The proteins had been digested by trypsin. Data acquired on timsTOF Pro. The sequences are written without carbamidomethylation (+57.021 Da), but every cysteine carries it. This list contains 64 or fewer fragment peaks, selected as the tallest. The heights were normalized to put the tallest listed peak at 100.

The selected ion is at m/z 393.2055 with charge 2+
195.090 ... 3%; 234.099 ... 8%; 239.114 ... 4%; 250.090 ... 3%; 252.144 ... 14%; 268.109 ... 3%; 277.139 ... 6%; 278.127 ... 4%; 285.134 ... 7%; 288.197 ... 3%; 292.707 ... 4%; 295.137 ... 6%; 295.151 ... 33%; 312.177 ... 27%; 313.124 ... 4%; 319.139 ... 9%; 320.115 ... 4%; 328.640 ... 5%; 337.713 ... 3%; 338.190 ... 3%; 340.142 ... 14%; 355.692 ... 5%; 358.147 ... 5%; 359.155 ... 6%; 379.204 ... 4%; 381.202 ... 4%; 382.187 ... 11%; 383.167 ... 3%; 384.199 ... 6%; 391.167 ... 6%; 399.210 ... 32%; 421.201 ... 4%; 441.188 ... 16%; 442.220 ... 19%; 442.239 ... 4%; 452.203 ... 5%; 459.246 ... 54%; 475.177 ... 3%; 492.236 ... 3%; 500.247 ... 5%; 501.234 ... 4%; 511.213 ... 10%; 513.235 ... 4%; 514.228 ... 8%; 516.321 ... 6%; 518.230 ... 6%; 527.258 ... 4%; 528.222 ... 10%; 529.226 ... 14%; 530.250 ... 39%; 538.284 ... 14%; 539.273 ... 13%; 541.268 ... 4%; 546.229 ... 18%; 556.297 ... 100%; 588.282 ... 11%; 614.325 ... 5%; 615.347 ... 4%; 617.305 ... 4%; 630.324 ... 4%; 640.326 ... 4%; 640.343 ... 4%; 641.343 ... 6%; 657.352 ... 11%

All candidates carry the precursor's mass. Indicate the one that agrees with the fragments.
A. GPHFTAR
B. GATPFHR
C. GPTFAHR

B, peptide GATPFHR. Count the b and y ions that match: 0 for A, 4 for B and 1 for C.

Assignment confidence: 98%
Marked peaks: 312.177 y_2 +HR, 459.246 y_3 +F, 556.297 y_4 +P, 657.352 y_5 +T, 295.151 y_2-NH3, 442.220 y_3-NH3, 539.273 y_4-NH3, 640.326 y_5-NH3, 355.692 y_6-H2O++, 384.199 precursor-H2O++, 285.134 int(FH), 382.187 int(PFH)